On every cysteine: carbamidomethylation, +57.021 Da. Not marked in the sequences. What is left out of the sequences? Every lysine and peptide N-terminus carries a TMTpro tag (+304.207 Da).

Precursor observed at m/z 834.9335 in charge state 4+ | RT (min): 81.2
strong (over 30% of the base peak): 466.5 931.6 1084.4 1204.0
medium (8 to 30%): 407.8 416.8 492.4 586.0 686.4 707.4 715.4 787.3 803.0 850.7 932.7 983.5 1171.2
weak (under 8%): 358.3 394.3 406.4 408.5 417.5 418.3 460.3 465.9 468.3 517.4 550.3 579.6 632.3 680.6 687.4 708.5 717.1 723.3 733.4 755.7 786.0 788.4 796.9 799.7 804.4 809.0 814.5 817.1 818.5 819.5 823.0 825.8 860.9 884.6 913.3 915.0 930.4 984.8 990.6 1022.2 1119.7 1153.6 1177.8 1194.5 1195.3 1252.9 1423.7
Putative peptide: TPETVVPAAPELQPSTSTDQPVTPEPTSR
Est. probability: 0.90
PTMs: only the fixed ones
Chemical formula: C138[13C]7H235N35[15N]2O52
Mass error: -0.3 ppm
Share of listed intensity explained: 67%
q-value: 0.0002
Peak labels: {"394.3": "y(7)++", "406.4": "b(1)+", "416.8": "b(5)++", "460.3": "y(4)+", "466.5": "b(6)++", "492.4": "y(9)++", "586.0": "b(9)++", "632.3": "b(3)+", "686.4": "y(6)+", "687.4": "y(6)+ isotope", "715.4": "b(4)-H2O+", "733.4": "b(4)+", "787.3": "y(7)+", "788.4": "y(7)+ isotope", "814.5": "b(5)-H2O+", "850.7": "y(16)++", "931.6": "b(6)+", "932.7": "b(6)+ isotope", "983.5": "y(9)+", "1084.4": "y(20)++", "1119.7": "y(21)++", "1204.0": "y(23)++"}

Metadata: The sample originates from Homo sapiens. Conditions of this sample: material: cultured cells; health: pancreatic ductal adenocarcinoma (KRAS mutant); extract: total peptides (global proteome); multiplexed conditions: SCH772984 1 uM vs vehicle (DMSO), 1 h and 24 h; fraction: 8. Proteins were subjected to digestion with trypsin. How were the spectra acquired? On Orbitrap Fusion Lumos, using CID. Fragment tolerance: 0.5 m/z.